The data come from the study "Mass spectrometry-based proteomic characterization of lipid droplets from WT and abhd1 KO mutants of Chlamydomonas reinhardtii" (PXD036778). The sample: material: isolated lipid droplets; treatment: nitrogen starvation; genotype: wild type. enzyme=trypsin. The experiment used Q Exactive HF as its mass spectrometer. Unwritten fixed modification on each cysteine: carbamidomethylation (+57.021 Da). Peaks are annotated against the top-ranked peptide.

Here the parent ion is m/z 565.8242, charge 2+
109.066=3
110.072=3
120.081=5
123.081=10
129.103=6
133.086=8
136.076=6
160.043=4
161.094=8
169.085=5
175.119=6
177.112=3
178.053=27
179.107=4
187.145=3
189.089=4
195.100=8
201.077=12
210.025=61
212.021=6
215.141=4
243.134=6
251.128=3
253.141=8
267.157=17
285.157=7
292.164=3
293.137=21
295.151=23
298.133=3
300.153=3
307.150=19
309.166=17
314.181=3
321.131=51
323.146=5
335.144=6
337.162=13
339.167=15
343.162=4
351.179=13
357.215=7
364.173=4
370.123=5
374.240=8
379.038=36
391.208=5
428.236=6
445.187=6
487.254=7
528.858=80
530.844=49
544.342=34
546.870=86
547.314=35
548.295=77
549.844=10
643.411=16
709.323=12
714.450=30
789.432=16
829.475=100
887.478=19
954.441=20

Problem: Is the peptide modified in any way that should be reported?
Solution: Nope.

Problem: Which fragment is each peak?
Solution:
ion	m/z
y3	374.240
y5	544.342
y6	643.411
y7	714.450
y8	829.475
b2	189.089
y1-18	129.103
y3-17	357.215
a2	161.094

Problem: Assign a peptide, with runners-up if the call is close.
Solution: TSIDAVGLNLK
Confidence: high

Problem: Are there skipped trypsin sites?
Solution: No.

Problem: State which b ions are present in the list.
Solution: b2.

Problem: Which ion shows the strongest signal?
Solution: Assignment for m/z 829.475: y8, i.e. the last 8 residues (DAVGLNLK), charge 1+.